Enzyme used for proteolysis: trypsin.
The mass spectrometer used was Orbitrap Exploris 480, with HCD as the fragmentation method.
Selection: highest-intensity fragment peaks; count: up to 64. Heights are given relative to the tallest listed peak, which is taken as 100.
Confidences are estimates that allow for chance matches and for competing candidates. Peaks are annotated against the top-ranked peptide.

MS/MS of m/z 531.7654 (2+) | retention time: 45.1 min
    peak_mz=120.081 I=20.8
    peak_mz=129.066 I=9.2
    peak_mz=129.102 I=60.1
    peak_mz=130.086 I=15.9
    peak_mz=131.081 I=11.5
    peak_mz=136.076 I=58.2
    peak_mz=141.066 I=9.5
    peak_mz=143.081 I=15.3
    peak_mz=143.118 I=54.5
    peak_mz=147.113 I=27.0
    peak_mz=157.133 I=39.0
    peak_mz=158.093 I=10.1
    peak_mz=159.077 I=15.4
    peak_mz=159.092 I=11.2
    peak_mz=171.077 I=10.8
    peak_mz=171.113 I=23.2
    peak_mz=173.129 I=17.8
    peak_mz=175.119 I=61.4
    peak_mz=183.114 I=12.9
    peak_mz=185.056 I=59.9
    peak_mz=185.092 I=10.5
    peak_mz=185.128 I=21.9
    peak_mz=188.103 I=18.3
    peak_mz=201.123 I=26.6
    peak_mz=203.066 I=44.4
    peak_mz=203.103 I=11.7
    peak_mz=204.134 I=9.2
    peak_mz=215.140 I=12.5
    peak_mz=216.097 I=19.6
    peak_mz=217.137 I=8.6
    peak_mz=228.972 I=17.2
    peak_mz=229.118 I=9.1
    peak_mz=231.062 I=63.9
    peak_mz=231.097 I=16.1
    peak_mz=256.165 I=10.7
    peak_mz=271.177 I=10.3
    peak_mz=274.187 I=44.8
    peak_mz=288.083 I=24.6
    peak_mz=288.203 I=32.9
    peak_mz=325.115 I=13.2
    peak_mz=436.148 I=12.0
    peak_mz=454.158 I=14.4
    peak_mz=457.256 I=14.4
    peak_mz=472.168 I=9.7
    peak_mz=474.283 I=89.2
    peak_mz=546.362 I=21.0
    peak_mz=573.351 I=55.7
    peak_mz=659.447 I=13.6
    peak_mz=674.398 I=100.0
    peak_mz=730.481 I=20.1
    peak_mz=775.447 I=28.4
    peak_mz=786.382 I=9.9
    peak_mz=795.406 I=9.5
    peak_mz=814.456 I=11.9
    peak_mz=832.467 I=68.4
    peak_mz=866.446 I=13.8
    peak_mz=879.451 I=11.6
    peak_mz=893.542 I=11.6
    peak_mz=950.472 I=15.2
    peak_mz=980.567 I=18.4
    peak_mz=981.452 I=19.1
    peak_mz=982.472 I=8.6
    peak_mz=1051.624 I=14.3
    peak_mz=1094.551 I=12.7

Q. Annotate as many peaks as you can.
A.
internal GT-CO	131.08
internal GT-H2O	141.07
y1-NH3	158.09
internal GT	159.08
W immonium	159.09
internal TV-CO	173.13
y1	175.12
internal TV-H2O	183.11
internal TT-H2O	185.09
internal TV	201.12
a2	203.07
internal TT	203.10
b2	231.06
y2-NH3	271.18
b3	288.08
y2	288.20
y3-NH3	457.26
b5-H2O	472.17
y3	474.28
y4	573.35
y5	674.40
y6	775.45
y7-H2O	814.46
y7	832.47

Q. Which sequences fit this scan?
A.
1. DDGTTVWIR, probability 99%
Likely also present: NTAAIAASYALTGLKK/3 at m/z 531.64, with y1 147.11, b2 216.10, y5 546.36, y6 659.45, y7 730.48, y8 893.54